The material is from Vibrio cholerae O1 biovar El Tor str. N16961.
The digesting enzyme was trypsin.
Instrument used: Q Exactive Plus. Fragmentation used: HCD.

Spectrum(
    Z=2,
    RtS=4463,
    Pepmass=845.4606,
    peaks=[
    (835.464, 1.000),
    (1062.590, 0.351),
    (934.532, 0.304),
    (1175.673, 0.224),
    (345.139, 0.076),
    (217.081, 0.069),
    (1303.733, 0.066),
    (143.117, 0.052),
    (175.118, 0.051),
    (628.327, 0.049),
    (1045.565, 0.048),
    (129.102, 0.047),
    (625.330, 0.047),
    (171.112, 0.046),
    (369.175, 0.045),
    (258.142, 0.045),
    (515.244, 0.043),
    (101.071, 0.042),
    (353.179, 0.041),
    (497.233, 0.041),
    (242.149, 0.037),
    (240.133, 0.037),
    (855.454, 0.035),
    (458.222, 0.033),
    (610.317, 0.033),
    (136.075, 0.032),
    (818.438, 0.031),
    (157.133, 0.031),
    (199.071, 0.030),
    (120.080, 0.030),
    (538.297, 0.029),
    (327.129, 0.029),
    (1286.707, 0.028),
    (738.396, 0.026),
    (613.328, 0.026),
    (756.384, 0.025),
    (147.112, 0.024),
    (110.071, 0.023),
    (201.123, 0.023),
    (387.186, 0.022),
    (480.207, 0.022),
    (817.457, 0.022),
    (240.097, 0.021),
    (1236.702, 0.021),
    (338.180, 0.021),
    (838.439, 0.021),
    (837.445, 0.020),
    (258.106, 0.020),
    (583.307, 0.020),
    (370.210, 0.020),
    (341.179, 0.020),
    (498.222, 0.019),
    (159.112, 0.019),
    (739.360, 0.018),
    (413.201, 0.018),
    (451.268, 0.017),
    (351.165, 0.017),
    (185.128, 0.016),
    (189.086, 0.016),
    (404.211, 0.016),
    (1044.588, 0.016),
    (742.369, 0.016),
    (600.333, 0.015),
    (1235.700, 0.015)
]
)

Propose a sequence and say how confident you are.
{"GLSEQLQVPLSSLYR": 0.99}

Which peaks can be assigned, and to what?
imm Q: 101.071
imm Y: 136.075
a2: 143.117
b2: 171.112
y1: 175.118
int(SE-CO): 189.086
int(SE-H2O): 199.071
int(LS): 201.123
int(SE): 217.081
int(EQ-H2O): 240.097
b3-H2O: 240.133
int(QL): 242.149
int(EQ): 258.106
b3: 258.142
int(SEQ-H2O): 327.129
y2: 338.180
int(SEQ): 345.139
b4-H2O: 369.175
int(QLQ): 370.210
b4: 387.186
y3: 451.268
int(LSEQ): 458.222
b5-H2O: 497.233
b5-NH3: 498.222
b5: 515.244
y4: 538.297
a6: 600.333
b6-H2O: 610.317
y5: 625.330
b6: 628.327
b7-NH3: 739.360
b7: 756.384
y7-H2O: 817.457
y7-NH3: 818.438
y7: 835.464
b8-H2O: 837.445
b8: 855.454
y8: 934.532
y9-H2O: 1044.588
y9-NH3: 1045.565
y9: 1062.590
y10: 1175.673
y11-NH3: 1286.707
y11: 1303.733

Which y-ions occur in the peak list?
y1, y2, y3, y4, y5, y7, y8, y9, y10 and y11.

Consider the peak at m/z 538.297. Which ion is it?
Peak at m/z 538.297, assigned y4: the last 4 residues (SLYR), charge 1+.

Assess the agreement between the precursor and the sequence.
The m/z should be 845.4621 in theory, so the error is -1.8 ppm.

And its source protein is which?
HTH-type transcriptional repressor AllR (VC_A0029, Q9KND6), residues 33 to 47.